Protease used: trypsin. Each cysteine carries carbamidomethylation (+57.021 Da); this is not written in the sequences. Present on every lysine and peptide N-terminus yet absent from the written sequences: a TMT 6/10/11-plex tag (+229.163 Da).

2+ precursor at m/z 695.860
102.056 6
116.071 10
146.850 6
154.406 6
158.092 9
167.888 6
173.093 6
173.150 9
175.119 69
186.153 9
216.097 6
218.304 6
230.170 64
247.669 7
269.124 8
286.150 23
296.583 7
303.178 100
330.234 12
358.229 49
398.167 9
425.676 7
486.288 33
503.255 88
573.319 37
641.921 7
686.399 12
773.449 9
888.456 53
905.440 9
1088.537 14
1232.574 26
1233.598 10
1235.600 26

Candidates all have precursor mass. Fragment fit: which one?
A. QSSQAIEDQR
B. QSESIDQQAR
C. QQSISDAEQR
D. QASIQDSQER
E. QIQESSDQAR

QQSISDAEQR, option C. Series b and y, matched ions: 4 for A, 2 for B, 11 for C, 2 for D and 2 for E.

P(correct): 99%
Peak labels: 102.06 [imm(E)] | 158.09 [y1-17] | 175.12 [y1] | 216.10 [internal-QS] | 230.17 [cleaved tag] | 286.15 [y2-17] | 303.18 [y2] | 330.23 [a1] | 358.23 [b1] | 486.29 [b2] | 503.26 [y4] | 573.32 [b3] | 686.40 [b4] | 773.45 [b5] | 888.46 [b6] | 905.44 [y8] | 1088.54 [b8]